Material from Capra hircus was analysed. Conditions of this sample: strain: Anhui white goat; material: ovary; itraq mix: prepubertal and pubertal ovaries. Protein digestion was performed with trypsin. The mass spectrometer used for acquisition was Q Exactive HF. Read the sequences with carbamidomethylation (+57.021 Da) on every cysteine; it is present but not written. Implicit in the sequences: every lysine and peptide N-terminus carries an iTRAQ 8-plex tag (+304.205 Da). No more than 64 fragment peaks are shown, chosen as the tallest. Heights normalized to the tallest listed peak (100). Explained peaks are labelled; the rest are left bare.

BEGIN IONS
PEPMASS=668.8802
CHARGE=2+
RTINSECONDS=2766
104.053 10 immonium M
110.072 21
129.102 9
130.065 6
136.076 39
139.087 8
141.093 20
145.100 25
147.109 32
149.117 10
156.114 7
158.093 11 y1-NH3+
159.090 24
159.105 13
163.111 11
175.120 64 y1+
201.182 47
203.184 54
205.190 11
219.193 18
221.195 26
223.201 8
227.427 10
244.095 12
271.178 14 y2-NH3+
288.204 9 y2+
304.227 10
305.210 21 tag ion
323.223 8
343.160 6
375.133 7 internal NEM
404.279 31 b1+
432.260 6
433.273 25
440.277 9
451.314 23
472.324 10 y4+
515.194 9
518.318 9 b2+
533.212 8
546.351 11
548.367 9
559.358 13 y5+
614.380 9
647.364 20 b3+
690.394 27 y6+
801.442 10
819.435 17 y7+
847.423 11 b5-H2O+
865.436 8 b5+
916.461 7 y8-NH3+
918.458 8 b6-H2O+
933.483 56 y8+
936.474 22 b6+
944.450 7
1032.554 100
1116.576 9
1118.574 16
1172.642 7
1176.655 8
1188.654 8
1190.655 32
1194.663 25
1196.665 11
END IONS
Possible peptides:
  VNEMSAILR | 99%
Modified residues: only the fixed ones
Monoisotopic mass: 1335.7487 Da
Backbone bonds with an ion: 8 of 8
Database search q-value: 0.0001
Stretches of unproven order: none